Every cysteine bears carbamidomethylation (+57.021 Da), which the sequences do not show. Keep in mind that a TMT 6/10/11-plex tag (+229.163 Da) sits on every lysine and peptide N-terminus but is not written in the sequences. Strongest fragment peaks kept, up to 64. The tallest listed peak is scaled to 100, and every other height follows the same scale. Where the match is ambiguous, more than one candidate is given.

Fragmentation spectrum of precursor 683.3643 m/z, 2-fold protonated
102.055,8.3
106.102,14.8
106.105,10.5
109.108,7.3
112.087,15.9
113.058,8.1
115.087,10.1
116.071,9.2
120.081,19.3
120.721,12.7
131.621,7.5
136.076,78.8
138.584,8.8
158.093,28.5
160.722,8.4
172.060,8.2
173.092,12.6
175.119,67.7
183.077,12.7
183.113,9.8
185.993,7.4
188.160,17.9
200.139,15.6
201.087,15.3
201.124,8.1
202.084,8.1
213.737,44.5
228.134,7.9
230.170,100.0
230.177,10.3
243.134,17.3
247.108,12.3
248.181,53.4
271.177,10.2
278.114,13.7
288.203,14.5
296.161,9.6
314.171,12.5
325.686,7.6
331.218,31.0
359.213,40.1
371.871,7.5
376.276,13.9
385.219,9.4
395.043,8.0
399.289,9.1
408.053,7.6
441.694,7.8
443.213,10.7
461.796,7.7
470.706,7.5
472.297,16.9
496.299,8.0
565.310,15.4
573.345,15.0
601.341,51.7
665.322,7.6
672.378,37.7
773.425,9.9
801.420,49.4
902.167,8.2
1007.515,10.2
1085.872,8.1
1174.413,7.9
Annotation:
- y1 +R, 175.119
- y2 +L, 288.203
- y4 +YN, 565.310
- y8, 1007.515
- b1 +E, 359.213
- b2 +L, 472.297
- b3 +E, 601.341
- b4 +A, 672.378
- b5 +E, 801.420
- y1-NH3, 158.093
- y2-NH3, 271.177
- y3-NH3, 385.219
- a1, 331.218
- a3, 573.345
- a5, 773.425
- internal EA-CO, 173.092
- internal EA-H2O, 183.077
- internal NL-CO, 200.139
- internal EA, 201.087
- internal NL, 228.134
- internal LE, 243.134
- internal YN, 278.114
- internal LEA-H2O, 296.161
- internal LEA, 314.171
- internal LEAE, 443.213
- immonium E, 102.055
- immonium R-NH3, 112.087
- immonium Y, 136.076
- cleaved tag, 230.170
Plausible peptides: {"ELEAEYNLR": 0.99}
Modifications: only the fixed ones | Molecular formula: C57[13C]4H97N14[15N]O20 | Precursor error: +0.1 ppm | Explained intensity: 64% | Cleavages seen: 7 of 8 | Measured neutral mass: 1364.714 Da | Order not fixed by the main ion series: Y6-N7

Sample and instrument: Species of origin: Drosophila melanogaster. The sample: material: whole embryos; time: 3-5 h after egg laying (post-MZT); extract: iPOND streptavidin pull-down of EdU-labelled nascent chromatin; multiplexed conditions: EdU pulse and thymidine chase replicates. For digestion, trypsin was used. Tandem mass spectra were obtained by HCD.